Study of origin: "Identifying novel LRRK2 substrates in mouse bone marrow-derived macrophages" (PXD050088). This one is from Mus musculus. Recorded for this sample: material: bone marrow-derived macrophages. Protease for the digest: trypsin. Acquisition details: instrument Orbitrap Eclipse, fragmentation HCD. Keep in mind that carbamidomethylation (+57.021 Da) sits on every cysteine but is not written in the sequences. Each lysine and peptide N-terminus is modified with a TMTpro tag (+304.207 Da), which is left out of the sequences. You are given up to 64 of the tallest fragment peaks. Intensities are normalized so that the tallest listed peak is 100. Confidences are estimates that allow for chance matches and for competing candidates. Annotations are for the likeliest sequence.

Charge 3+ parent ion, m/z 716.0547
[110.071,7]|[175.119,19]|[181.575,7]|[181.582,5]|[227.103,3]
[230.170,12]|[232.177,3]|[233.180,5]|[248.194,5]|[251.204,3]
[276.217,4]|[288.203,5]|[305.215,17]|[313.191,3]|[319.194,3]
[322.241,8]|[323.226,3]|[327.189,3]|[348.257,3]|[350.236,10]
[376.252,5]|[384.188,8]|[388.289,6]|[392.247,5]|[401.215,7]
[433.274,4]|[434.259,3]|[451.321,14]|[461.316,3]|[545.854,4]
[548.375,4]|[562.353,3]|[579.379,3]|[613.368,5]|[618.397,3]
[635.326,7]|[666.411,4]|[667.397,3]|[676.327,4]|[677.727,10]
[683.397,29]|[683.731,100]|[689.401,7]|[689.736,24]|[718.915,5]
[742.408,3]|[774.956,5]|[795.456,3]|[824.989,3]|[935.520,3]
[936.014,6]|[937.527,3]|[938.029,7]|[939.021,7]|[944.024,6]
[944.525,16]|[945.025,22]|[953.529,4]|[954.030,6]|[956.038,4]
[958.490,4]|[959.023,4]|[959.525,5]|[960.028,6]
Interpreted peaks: {"175.119": "y1 +R", "401.215": "y3 +PE", "613.368": "y5 +IV", "742.408": "y6 +E", "958.490": "y8 +ES", "461.316": "b1 +R", "384.188": "y3-NH3", "545.854": "b4-H3PO4²⁺", "774.956": "b8-H3PO4²⁺", "683.397": "prec-H3PO4³⁺", "305.215": "tag ion"}
Peptide: RKQS[Phospho]ESEIVPER, probability 0.98
PTMs: phosphorylation on S4; Formula: C76[13C]14H155N22[15N]4O31P; Theoretical neutral mass: 2145.1440 Da; Precursor error: -0.8 ppm; Matched intensity: 20%; Backbone bonds with an ion: 6 of 11; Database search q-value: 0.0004; Protein match: TBC1 domain family member 14 (Tbc1d14, Q8CGA2); Organism: Mus musculus; Neutral mass: 2145.142 Da; Order taken from the database: K2-S4, E5-S6, I8-V9, P10-E11